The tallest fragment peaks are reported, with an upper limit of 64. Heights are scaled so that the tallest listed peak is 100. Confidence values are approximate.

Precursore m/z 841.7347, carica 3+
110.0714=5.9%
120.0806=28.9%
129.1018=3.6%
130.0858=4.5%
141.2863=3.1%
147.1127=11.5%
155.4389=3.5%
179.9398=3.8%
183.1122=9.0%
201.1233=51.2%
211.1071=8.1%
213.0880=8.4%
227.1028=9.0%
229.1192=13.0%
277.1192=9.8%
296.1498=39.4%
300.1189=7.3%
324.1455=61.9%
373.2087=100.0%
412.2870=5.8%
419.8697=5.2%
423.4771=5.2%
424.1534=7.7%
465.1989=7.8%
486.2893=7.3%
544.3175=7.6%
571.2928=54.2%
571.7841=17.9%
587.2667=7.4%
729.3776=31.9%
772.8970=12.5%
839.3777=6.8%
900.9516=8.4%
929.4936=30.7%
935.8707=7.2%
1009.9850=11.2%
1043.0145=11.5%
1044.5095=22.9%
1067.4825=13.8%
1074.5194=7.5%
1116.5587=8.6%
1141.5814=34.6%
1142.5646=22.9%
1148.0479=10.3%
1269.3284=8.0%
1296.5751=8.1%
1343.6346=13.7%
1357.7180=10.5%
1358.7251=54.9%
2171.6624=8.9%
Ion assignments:
m/z 147.1127: y1 +K
m/z 373.2087: y3 +PE
m/z 486.2893: y4 +I
m/z 729.3776: y6 +EN
m/z 929.4936: y8 +SL
m/z 1044.5095: y9 +D
m/z 1141.5814: y10 +P
m/z 571.2928: y10++
m/z 1343.6346: y12 +DS
m/z 1067.4825: b9
m/z 129.1018: y1-H2O
m/z 130.0858: y1-NH3
m/z 183.1122: internal SI-H2O
m/z 201.1233: internal SI
m/z 213.0880: internal PD
m/z 227.1028: internal PE
m/z 229.1192: internal ID
m/z 300.1189: internal DSP
m/z 120.0806: imm(F)
Top hit: TDVILMC[Carbamidomethyl]FSIDSPDSLENIPEK
Match confidence: 0.85
Competing matches: nothing close
Modifications: carbamidomethylation on C7
Chemical formula: C109H175N25O39S2
Mass error: -3.9 ppm
Intensity explained: 53%

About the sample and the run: Sample source (organism): Homo sapiens. MS2 fragmentation method: HCD.